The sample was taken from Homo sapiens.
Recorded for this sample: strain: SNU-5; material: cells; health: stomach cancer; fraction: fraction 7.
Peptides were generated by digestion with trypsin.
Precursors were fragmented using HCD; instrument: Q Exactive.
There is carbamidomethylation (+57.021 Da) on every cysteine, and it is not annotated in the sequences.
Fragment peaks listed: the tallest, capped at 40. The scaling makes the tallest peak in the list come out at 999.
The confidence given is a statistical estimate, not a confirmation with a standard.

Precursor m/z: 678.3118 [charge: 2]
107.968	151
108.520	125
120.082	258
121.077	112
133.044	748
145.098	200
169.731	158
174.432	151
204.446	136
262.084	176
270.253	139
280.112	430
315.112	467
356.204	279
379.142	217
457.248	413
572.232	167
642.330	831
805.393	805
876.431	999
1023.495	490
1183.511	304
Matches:
1. ATCFAYGQTGSGK[Label:13C(6)15N(2)], probability 99%
Elemental formula: C51[13C]6H86N14[15N]2O20S
Matched intensity: 80%
Bonds covered: 7 of 12
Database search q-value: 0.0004
Precursor neutral mass: 1354.609 Da
Interpreted peaks: {"Imm-F": 120.082, "Imm-C(cam)": 133.044, "a2": 145.098, "internal TC": 262.084, "b3-H2O": 315.112, "y4": 356.204, "internal CFA": 379.142, "y5": 457.248, "y7": 642.330, "y8": 805.393, "y9": 876.431, "y10": 1023.495, "y11": 1183.511}